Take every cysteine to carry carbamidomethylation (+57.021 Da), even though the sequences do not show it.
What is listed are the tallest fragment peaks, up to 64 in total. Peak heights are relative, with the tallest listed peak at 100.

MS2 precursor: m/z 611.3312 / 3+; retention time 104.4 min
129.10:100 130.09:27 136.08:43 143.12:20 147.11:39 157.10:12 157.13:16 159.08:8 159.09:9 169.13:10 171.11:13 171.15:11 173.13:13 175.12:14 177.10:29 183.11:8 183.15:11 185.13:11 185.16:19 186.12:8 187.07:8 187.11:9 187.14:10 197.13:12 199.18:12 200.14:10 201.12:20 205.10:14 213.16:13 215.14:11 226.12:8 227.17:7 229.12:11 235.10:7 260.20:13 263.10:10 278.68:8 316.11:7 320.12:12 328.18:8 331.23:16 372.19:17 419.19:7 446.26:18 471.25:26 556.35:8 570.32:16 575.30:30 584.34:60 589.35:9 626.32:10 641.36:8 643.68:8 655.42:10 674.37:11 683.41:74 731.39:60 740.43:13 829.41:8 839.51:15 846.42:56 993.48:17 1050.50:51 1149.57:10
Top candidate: AGKDVIVVGFDGVEDALK [almost certain, 99%]
Modified residues: none; Calculated monoisotopic mass: 1830.9727 Da; Error: -0.5 ppm; Precursor neutral mass: 1830.972 Da; Residues whose order the peaks leave open: A1-D4
Assigned peaks:
y(1) 147.11
y(2) 260.20
y(3) 331.23
y(4) 446.26
y(5) 575.30
y(6) 674.37
y(7) 731.39
y(8) 846.42
y(9) 993.48
y(10) 1050.50
y(11) 1149.57
b(4) 372.19
b(5) 471.25
b(6) 584.34
b(7) 683.41
y(1)-H2O 129.10
y(1)-NH3 130.09
VG internal 157.10
AL-CO internal 157.13
DA-CO internal 159.08
GF-CO internal 177.10
AL internal 185.13
VI-CO internal 185.16
GK internal 186.12
DA internal 187.07
VE-CO internal 201.12
GF internal 205.10
VI internal 213.16
VE internal 229.12
FD-CO internal 235.10
FD internal 263.10
EDA internal 316.11
GFD internal 320.12
VGFD internal 419.19

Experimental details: Calculus (<10 mg) decalcified with EDTA (Tryps-IN protocol); EDTA supernatant and washed pellet fractions digested with trypsin and Lys-C, C18 StageTip cleanup; LC-MS/MS on Orbitrap Q Exactive Plus. The sample: organism: Homo sapiens; material: dental calculus (archaeological). Proteins were digested with trypsin. MS/MS on Q Exactive Plus, fragmentation by HCD.